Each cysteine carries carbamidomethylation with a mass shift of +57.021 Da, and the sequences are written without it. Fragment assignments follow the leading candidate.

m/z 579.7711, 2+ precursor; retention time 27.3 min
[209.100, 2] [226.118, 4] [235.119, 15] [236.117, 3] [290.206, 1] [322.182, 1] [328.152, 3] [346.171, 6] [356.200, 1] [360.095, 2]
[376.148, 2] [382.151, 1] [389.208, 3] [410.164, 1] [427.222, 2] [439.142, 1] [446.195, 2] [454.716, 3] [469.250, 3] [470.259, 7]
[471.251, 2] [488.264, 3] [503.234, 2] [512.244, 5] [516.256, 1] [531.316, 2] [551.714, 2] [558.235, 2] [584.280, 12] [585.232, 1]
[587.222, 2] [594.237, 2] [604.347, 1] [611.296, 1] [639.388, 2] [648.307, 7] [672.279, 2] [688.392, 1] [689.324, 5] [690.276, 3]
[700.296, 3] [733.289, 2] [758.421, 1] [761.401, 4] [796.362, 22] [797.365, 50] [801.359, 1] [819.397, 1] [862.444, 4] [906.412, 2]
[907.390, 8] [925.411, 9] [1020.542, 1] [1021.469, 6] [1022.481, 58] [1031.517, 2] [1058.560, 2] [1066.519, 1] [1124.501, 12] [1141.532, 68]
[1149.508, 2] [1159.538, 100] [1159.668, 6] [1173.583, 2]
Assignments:
322.182: y2+ +FR
469.250: y3+ +F
584.280: y4+ +D
796.362: y6+ +PD
1021.469: y8+ +PQ
235.119: b2+ +HP
690.276: b6+
906.412: y7-H2O+
907.390: y7-NH3+
558.235: b5-NH3+
672.279: b6-H2O+
Likeliest peptide: HPQPDDFFR
Confidence: almost certain
Modifications: none
Elemental formula: C53H71N15O15
Precursor mass error: +1.9 ppm
Bond coverage: 6 of 8
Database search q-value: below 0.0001
Order taken from the database: P4-D5, F8-R9

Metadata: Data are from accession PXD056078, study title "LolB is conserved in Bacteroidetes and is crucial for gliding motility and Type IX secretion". Sample source (organism): Flavobacterium johnsoniae. The proteins were cleaved with trypsin. Measurements were performed with timsTOF Pro as the instrument.